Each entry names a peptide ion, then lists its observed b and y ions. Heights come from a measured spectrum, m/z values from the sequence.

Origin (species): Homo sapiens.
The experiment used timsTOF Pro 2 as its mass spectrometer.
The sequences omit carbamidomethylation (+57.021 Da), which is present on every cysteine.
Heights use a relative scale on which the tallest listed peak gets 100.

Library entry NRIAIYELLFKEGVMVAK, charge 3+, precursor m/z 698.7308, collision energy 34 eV
271.15:27 b2
431.25:82 y8^2
448.26:21 y4
455.27:66 b4
487.28:91 b8^2
504.78:58 y9^2
561.32:74 y10^2
604.35:51 y6
617.87:100 y11^2
731.42:63 b6
733.39:63 y7
774.43:38 b13^2
823.97:45 b14^2
860.46:44 b7
861.49:48 y8
939.02:47 b16^2
973.55:57 b8
974.54:35 b17^2
1008.55:41 y9
1086.63:22 b9
1121.64:40 y10
1233.70:40 b10
1234.72:34 y11

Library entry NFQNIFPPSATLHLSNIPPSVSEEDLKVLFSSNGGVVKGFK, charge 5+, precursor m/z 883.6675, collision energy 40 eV
262.12:45 b2
390.18:92 b3
504.22:64 b4
617.30:100 b5
734.37:77 b13^2
764.37:38 b6
791.48:42 y8
905.52:60 y9
958.48:21 b8
992.55:15 y10
1027.05:84 y19^2
1070.57:62 y20^2
1079.58:54 y11
1120.10:25 y21^2
1163.62:34 y22^2
1181.61:47 b22^2
1212.14:81 y23^2
1260.67:31 y24^2
1374.23:42 y26^2
1438.81:30 y14

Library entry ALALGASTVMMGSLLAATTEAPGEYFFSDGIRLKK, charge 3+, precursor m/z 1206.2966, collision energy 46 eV
369.25:20 b4
426.27:42 b5
497.31:28 b6
532.32:19 y9^2
584.34:31 b7
685.39:44 b8
714.50:42 y6
784.46:67 b9
915.50:22 b10
1103.56:48 b12
1190.59:100 b13
1214.15:45 y22^2
1257.67:47 y23^2
1286.18:39 y24^2
1303.67:20 b14
1351.70:61 y25^2
1417.22:17 y26^2
1466.75:55 y27^2
1517.27:49 y28^2
1596.31:29 y30^2
1624.82:48 y31^2

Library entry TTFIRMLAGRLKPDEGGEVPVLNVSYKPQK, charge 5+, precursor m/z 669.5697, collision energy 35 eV
275.17:7 y2
310.18:8 b5^2
372.22:50 y3
375.70:11 b6^2
375.71:16 y6^2
425.25:21 y7^2
482.27:22 y8^2
500.32:21 y4
538.81:22 y9^2
574.32:19 b10^2
588.34:9 y10^2
619.36:6 b5
636.87:17 y11^2
663.38:10 y5
686.40:9 y12^2
694.91:11 b12^2
750.40:10 b6
750.41:100 y6
750.92:11 y13^2
779.44:9 y14^2
800.95:14 b14^2
807.95:17 y15^2
849.48:38 y7
863.48:8 b7
865.47:19 b15^2
872.47:11 y16^2
893.99:19 b16^2
922.50:10 b17^2
934.52:8 b8
963.53:34 y8
978.51:17 y18^2
987.02:18 b18^2
1036.55:34 b19^2
1076.61:6 y9
1085.08:9 b20^2
1134.61:10 b21^2
1147.64:8 b10
1175.68:6 y10
1191.15:7 b22^2
1248.18:6 b23^2
1272.73:6 y11

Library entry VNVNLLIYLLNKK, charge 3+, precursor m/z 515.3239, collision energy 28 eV
389.25:53 y3
502.33:91 y4
540.31:89 b5
615.42:50 y5
616.39:100 y10^2
653.40:54 b6
665.93:88 y11^2
778.48:8 y6
891.57:28 y7
1004.65:37 y8
1231.78:47 y10

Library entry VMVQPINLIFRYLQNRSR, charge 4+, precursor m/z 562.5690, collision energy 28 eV
330.18:42 b3
458.24:36 b4
620.34:44 y9^2
737.92:47 b12^2
773.44:16 y6
790.44:41 y12^2
895.51:42 b8
895.51:100 y14^2
959.54:63 y15^2
1009.08:4 y16^2

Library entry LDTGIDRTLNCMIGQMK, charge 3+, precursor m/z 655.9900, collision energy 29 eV
463.23:26 y4
550.29:57 b10^2
576.32:40 y5
598.29:49 y10^2
630.31:38 b11^2
707.36:40 y6
733.85:59 y12^2
790.39:35 y13^2
818.90:100 y14^2
867.39:39 y7
869.43:59 y15^2
872.45:32 b8
926.94:53 y16^2
981.43:35 y8
985.53:37 b9
1390.65:29 b12